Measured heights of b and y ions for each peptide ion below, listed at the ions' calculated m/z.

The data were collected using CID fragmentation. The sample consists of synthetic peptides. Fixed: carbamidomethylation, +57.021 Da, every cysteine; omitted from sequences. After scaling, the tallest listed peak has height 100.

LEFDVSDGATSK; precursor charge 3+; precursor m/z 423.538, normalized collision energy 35
147.113 3 y1
168.100 1 y3++
232.129 2 y5++
234.145 2 y2
243.134 22 b2
289.643 17 y6++
333.159 20 y7++
335.193 8 y3
382.693 4 y8++
390.202 7 b3
406.230 48 y4
440.206 2 y9++
463.251 22 y5
505.229 100 b4
513.741 16 y10++
578.262 30 y11++
578.278 30 y6
604.298 89 b5
665.310 7 y7
691.330 20 b6
764.378 1 y8
806.357 5 b7
863.378 1 b8
934.415 1 b9

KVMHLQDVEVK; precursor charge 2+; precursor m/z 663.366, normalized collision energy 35
228.171 10 b2
246.181 36 y2
295.163 1 y5++
305.181 1 b5++
359.193 9 y6++
359.211 9 b3
369.210 2 b6++
375.224 9 y3
426.723 4 b7++
474.292 71 y4
476.258 11 b8++
484.264 22 y8++
496.270 24 b4
540.779 20 b9++
549.784 54 y9++
589.319 22 y5
590.313 53 b10++
599.318 100 y10++
609.354 27 b5
717.378 22 y6
737.413 10 b6
830.462 47 y7
852.440 88 b7
951.508 20 b8
967.521 42 y8
1080.551 90 b9
1098.561 41 y9
1179.619 47 b10
1197.630 16 y10

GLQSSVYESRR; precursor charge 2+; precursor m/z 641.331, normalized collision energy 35
299.171 21 b3
331.220 7 y2
355.683 3 y5++
386.203 20 b4
405.217 9 y6++
418.252 88 y3
448.733 27 y7++
473.235 12 b5
492.249 36 y8++
547.295 46 y4
554.275 40 b10++
556.278 53 y9++
572.304 3 b6
612.820 15 y10++
710.358 33 y5
735.367 7 b7
809.426 28 y6
864.410 6 b8
896.458 14 y7
951.442 4 b9
983.490 19 y8
1107.543 100 b10
1111.549 1 y9

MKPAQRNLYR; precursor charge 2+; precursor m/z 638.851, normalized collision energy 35
260.143 6 b2
338.182 5 y2
356.700 1 b6++
357.195 1 b3
361.209 1 y5++
425.238 2 y6++
428.233 1 b4
451.266 6 y3
470.263 4 b8++
509.283 100 y8++
551.795 5 b9++
556.291 5 b5
565.309 26 y4
573.331 7 y9++
712.392 7 b6
721.410 3 y5
826.435 4 b7
849.469 1 y6
920.506 2 y7
939.519 6 b8
1017.559 13 y8
1102.583 40 b9
1145.654 1 y9

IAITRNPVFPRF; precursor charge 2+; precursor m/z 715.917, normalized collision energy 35
298.213 3 b3
322.187 6 y2
335.206 1 b6++
381.719 6 y6++
399.260 4 b4
419.240 48 y3
433.266 4 b8++
506.801 8 b9++
516.791 8 y8++
555.327 33 b10++
555.361 33 b5
566.309 40 y4
567.314 19 y9++
623.856 22 y10++
633.378 100 b11++
659.375 9 y11++
665.377 9 y5
669.404 36 b6
762.430 68 y6
766.457 3 b7
865.525 41 b8
876.473 50 y7
1012.594 86 b9
1032.574 3 y8
1109.647 4 b10
1133.621 1 y9
1246.705 1 y10
1265.748 5 b11

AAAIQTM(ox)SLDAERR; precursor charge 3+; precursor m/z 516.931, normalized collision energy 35
166.114 1 y2++
175.119 2 y1
214.119 11 b3
230.635 1 y3++
266.154 2 y4++
323.667 1 y5++
327.203 8 b4
331.220 1 y2
380.209 1 y6++
423.725 3 y7++
455.261 3 b5
460.263 1 y3
497.243 10 y8++
531.300 1 y4
547.767 24 y9++
556.309 1 b6
611.796 72 y10++
646.327 1 y5
668.338 92 y11++
687.838 1 b13++
703.856 100 y12++
739.375 8 y13++
759.411 1 y6
790.376 1 b8
846.443 1 y7
903.460 1 b9
1018.487 1 b10
1218.567 1 b12

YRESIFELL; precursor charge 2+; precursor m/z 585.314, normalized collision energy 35
245.186 11 y2
320.172 3 b2
325.169 1 b5++
374.229 3 y3
398.703 1 b6++
449.214 6 b3
463.224 10 b7++
519.766 100 b8++
521.297 11 y4
536.246 1 b4
634.381 1 y5
649.330 16 b5
721.413 1 y6
796.399 11 b6
850.456 2 y7
925.441 32 b7
1006.557 1 y8
1038.526 15 b8

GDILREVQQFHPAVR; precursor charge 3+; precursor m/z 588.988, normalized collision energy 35
173.056 1 b2
173.116 1 y3++
175.119 2 y1
221.642 1 y4++
274.187 2 y2
278.166 1 b5++
286.140 3 b3
290.172 6 y5++
345.224 3 y3
363.706 3 y6++
392.222 2 b7++
399.224 3 b4
427.735 2 y7++
442.277 100 y4
456.251 7 b8++
491.764 1 y8++
520.280 12 b9++
541.299 3 y9++
555.325 3 b5
579.336 51 y5
593.814 1 b10++
605.820 3 y10++
662.344 38 b11++
684.367 10 b6
710.870 2 b12++
726.405 17 y6
740.413 12 y12++
746.389 4 b13++
783.436 12 b7
795.923 7 b14++
854.463 10 y7
854.468 10 y14++
911.495 12 b8
982.522 1 y8
1039.553 15 b9
1186.621 20 b10
1323.680 1 b11

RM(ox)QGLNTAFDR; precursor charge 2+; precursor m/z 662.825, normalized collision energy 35
290.146 4 y2
301.658 1 b5++
304.144 3 b2
305.153 1 y5++
362.175 1 y6++
409.203 2 b7++
418.717 1 y7++
432.202 3 b3
437.214 3 y3
444.721 3 b8++
447.227 1 y8++
489.224 2 b4
508.251 5 y4
511.257 1 y9++
518.256 3 b9++
584.774 8 y10++
602.308 29 b5
609.299 23 y5
716.351 8 b6
723.342 4 y6
817.398 4 b7
836.426 1 y7
888.436 15 b8
893.448 11 y8
1021.506 9 y9
1035.504 12 b9
1150.531 100 b10
1168.542 19 y10